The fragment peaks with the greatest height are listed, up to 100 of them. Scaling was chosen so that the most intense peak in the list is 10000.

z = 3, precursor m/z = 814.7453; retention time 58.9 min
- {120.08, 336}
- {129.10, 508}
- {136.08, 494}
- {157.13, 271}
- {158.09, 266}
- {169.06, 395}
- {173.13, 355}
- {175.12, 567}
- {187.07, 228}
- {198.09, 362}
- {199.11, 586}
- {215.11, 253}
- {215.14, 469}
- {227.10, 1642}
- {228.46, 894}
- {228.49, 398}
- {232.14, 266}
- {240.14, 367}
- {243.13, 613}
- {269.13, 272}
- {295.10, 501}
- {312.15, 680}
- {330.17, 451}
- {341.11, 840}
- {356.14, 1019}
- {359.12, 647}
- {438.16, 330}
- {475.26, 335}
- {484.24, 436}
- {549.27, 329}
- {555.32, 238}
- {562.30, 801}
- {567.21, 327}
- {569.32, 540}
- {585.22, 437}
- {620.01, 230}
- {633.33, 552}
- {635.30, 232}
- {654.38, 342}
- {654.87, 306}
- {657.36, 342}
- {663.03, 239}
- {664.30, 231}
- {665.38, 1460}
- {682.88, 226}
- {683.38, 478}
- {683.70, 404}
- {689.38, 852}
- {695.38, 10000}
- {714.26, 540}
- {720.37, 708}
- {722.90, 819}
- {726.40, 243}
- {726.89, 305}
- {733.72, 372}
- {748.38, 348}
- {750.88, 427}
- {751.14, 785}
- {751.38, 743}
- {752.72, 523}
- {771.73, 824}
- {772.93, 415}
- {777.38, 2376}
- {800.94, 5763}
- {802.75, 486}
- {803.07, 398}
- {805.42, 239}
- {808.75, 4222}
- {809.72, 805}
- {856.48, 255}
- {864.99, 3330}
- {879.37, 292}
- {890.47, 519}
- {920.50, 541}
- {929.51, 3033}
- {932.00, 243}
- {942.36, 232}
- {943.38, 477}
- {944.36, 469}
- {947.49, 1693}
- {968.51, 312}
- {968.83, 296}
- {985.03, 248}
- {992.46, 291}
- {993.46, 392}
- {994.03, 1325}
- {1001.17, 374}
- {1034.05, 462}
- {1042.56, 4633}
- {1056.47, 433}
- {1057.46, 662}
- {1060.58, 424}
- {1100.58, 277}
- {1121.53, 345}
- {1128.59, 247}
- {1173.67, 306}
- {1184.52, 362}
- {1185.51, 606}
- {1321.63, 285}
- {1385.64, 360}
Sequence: EGGDPEEKGVDRLLGLGSASGSVGR - very high
Mods: none; Elemental formula: C100H168N32O39; Precursor error: -0.2 ppm; Share of listed intensity explained: 57%; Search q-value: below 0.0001; Organism: Homo sapiens; Observed mass: 2441.214 Da
Labelled peaks:
* 175.12 = y1
* 232.14 = y2
* 475.26 = y5
* 562.30 = y6
* 633.33 = y7
* 720.37 = y8
* 777.38 = y9
* 890.47 = y10
* 947.49 = y11
* 1060.58 = y12
* 1173.67 = y13
* 665.38 = y14 2+
* 722.90 = y15 2+
* 800.94 = y17 2+
* 864.99 = y18 2+
* 929.51 = y19 2+
* 994.03 = y20 2+
* 1042.56 = y21 2+
* 733.72 = y22 3+
* 1128.59 = y23 2+
* 771.73 = y24 3+
* 187.07 = b2
* 359.12 = b4
* 585.22 = b6
* 714.26 = b7
* 635.30 = b12 2+
* 748.38 = b14 2+
* 158.09 = y1-NH3
* 215.11 = y2-NH3
* 856.48 = y18-NH3 2+
* 920.50 = y19-H2O 2+
* 985.03 = y20-H2O 2+
* 1034.05 = y21-NH3 2+
* 169.06 = b2-H2O
* 341.11 = b4-H2O
* 438.16 = b5-H2O
* 567.21 = b6-H2O
* 808.75 = p-H2O 3+
* 199.11 = int(PE-CO)
* 227.10 = int(PE)
* 356.14 = int(PEE)
* 484.24 = int(PEEK)

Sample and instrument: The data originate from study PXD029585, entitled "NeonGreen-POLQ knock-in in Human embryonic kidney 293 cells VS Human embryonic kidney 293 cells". Sample: Homo sapiens. Experimental condition: strain: HEK-293T; material: nuclear extract; extract: mNeonGreen-Trap immunoprecipitation. Enzymatic digestion was performed using trypsin. The fragmentation method was HCD, and the measurements were made on Orbitrap Exploris 480.